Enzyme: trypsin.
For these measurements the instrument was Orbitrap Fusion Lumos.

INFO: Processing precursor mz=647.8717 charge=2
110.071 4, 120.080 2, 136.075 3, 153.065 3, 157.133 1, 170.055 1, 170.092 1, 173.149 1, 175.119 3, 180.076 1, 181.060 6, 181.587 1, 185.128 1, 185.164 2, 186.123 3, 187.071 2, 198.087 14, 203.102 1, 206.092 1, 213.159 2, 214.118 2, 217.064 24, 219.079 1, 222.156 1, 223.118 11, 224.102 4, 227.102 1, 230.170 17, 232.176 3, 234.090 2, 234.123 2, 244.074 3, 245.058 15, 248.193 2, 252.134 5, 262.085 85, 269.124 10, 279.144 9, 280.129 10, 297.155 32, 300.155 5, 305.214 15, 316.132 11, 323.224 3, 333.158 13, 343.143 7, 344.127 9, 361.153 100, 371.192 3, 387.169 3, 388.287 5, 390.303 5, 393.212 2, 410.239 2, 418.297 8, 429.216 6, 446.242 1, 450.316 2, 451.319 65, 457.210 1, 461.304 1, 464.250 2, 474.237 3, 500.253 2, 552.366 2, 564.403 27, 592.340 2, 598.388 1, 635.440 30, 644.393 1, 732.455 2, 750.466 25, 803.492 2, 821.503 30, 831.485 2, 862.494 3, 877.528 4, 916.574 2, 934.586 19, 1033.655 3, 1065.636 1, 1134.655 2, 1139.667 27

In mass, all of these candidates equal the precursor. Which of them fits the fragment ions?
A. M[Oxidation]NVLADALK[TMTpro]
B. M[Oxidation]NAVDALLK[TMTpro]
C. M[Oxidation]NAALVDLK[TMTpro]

M[Oxidation]NVLADALK[TMTpro], option A.

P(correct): 99%
Peaks accounted for:
m/z 361.153: b(3)
m/z 262.085: b(2)
m/z 451.319: y(1)
m/z 297.155: b(3)-CH4SO
m/z 635.440: y(3)
m/z 821.503: y(5)
m/z 564.403: y(2)
m/z 750.466: y(4)
m/z 934.586: y(6)
m/z 305.214: whole tag
m/z 245.058: b(2)-NH3
m/z 198.087: b(2)-CH4SO
m/z 333.158: a(3)
m/z 344.127: b(3)-NH3
m/z 343.143: b(3)-H2O
m/z 300.155: LAD internal
m/z 244.074: b(2)-H2O
m/z 474.237: b(4)
m/z 186.123: NV-CO internal
m/z 371.192: LADA internal
m/z 1033.655: y(7)
m/z 214.118: NV internal
m/z 185.164: VL-CO internal
m/z 213.159: VL internal
m/z 803.492: y(5)-H2O
m/z 732.455: y(4)-H2O
m/z 234.090: a(2)
m/z 916.574: y(6)-H2O
m/z 410.239: b(4)-CH4SO
m/z 187.071: AD internal
m/z 185.128: LA internal
m/z 457.210: b(4)-NH3
m/z 446.242: a(4)
m/z 157.133: LA-CO internal